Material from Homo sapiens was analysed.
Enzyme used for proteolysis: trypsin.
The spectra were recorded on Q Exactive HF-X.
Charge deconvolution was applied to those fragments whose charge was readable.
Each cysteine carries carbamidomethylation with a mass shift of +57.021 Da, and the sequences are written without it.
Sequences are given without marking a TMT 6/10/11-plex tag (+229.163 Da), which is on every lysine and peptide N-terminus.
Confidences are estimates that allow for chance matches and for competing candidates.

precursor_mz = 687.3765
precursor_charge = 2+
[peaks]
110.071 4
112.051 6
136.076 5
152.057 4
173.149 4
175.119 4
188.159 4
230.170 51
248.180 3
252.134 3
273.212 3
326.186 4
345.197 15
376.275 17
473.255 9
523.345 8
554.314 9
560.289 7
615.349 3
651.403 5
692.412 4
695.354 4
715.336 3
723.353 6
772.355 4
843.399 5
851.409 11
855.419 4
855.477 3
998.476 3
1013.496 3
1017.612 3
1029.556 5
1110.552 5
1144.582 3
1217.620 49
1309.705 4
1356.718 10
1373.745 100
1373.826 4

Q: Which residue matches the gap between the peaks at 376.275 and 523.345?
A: The separation is 147.070, consistent with phenylalanine (F) at residue mass 147.068.

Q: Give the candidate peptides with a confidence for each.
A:
  DQSYQFK, firm

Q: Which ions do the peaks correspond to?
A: 136.076 is imm(Y), 230.170 is cleaved tag, 345.197 is b1, 376.275 is y1, 473.255 is b2, 523.345 is y2, 560.289 is b3, 651.403 is y3, 695.354 is a4, 723.353 is b4, 851.409 is b5, 998.476 is b6, 1029.556 is y6, 1373.745 is precursor